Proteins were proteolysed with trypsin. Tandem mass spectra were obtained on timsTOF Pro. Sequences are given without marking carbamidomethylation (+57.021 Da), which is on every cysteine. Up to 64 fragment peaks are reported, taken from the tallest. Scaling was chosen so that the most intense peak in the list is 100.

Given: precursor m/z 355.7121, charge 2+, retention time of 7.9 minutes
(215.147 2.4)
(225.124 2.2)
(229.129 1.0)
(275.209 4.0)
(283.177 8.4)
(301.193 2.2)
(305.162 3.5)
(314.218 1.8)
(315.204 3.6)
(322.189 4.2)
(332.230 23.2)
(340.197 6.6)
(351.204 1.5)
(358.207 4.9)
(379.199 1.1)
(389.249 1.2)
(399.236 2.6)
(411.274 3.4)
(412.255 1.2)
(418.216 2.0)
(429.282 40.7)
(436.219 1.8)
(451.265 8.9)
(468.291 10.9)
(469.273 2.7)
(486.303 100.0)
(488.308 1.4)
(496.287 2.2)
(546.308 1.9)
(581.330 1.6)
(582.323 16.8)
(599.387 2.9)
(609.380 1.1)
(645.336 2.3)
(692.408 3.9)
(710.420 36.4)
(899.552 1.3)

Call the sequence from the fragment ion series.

Precursor: m/z 355.7121; charge: 2+; neutral mass: 709.410 Da.

y series (read from the C-terminus; start 19.018, water plus a proton):
y2 275.209: +256.191 = tentatively K + K
y3 332.230: +57.021 = G
y4 429.282: +97.052 = P
y5 486.303: +57.021 = G
y6 599.387: +113.084 = L/I
Step from the last y ion to MH+: 111.03 = an unassigned stretch

b ladder, starting at 1.007 for a proton, read from the N-terminus:
b ion 225.124: +224.117 = an unassigned stretch
b ion 379.199: +154.075 = a gap consistent with G + P
b ion 436.219: +57.020 = G
How far from the last b ion to MH+ minus water? 256.19 = tentatively K + K

So far the sequence reads <111.03>LGPG<256.191>, with masses in place of the unread parts. L = Leu or Ile.

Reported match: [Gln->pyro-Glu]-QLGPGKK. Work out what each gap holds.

[Gln->pyro-Glu]-Q accounts for the 111.03 gap (calc. 111.032).
KK accounts for the 256.191 gap (calc. 256.190).
Peptide mass: 709.412 Da (calculated).

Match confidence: 99%
Fragment annotation:
- y5+, 486.303
- y4+, 429.282
- precursor+, 710.420
- y3+, 332.230
- internal PGK, 283.177
- internal GPGK, 340.197
- y2+, 275.209
- y3-NH3+, 315.204
- y4-H2O+, 411.274
- y6+, 599.387
- y5-NH3+, 469.273
- y4++, 215.147
- b2+, 225.124
- b5-H2O+, 418.216
- b6-H2O+, 546.308
- b5+, 436.219
- y3-H2O+, 314.218
- a4+, 351.204
- y4-NH3+, 412.255
- b4+, 379.199